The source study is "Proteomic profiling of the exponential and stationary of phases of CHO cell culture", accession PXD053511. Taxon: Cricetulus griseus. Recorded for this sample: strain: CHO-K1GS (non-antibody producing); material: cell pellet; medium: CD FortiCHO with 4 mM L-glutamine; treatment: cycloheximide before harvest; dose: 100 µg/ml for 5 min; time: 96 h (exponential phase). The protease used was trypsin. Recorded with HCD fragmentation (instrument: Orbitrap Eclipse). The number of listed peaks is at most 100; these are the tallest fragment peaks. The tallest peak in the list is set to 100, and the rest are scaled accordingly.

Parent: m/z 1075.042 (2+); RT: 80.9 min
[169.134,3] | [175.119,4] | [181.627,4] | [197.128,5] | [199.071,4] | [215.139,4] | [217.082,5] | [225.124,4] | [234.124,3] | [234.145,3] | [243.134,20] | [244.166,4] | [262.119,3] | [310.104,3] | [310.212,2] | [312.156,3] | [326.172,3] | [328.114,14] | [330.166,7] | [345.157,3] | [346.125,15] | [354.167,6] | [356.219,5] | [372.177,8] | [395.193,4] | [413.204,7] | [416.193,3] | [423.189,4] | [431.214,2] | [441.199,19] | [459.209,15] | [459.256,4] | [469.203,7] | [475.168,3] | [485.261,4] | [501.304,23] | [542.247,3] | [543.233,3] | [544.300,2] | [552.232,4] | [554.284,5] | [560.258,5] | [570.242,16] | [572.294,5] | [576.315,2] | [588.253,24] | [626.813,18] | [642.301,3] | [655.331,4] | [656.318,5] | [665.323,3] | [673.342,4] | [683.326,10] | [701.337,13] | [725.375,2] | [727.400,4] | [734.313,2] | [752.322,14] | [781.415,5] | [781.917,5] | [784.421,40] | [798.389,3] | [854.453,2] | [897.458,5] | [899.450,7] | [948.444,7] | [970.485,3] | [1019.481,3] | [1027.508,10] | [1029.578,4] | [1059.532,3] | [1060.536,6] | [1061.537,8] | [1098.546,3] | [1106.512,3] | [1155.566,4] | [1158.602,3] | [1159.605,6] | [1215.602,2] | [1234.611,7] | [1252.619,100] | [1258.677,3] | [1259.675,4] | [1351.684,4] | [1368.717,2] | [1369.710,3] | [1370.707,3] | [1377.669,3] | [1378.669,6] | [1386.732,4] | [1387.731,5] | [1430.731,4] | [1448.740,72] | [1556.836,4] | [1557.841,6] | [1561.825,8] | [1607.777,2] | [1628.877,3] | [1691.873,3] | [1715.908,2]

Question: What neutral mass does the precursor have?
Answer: 2148.069 Da, the result of (m/z minus 1.00728) times 2.

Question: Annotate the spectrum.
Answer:
  234.145 y2 +SK
  501.304 y5 +PGL
  727.400 y7 +PE
  784.421 y8 +G
  899.450 y9 +D
  970.485 y10 +A
  1027.508 y11 +G
  1098.546 y12 +A
  1155.566 y13 +G
  1252.619 y14 +P
  626.813 y14++
  1351.684 y15 +V
  1448.740 y16 +P
  1561.825 y17 +L
  781.415 y17++
  217.082 b2 +ES
  346.125 b3 +E
  459.209 b4 +L
  588.253 b5 +E
  701.337 b6 +L
  798.389 b7 +P
  897.458 b8 +V
  1234.611 y14-H2O
  1430.731 y16-H2O
  199.071 b2-H2O
  328.114 b3-H2O
  441.199 b4-H2O
  570.242 b5-H2O
  683.326 b6-H2O
  431.214 a4
  560.258 a5
  673.342 a6
  169.134 internal PV-CO
  197.128 internal PV
  215.139 internal EL-CO
  225.124 internal EL-H2O
  243.134 internal EL
  310.212 internal LPV
  312.156 internal SEL-H2O
  330.166 internal SEL
  354.167 internal ELE-H2O
  356.219 internal LEL
  372.177 internal ELE
  469.203 internal PGAGAD
  485.261 internal ELEL
  781.917 y17++ iso1

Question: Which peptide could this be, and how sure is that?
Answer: ESELELPVPGAGADGPEPGLSK, probability 0.99

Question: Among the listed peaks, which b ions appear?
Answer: b2, b3, b4, b5, b6, b7 and b8.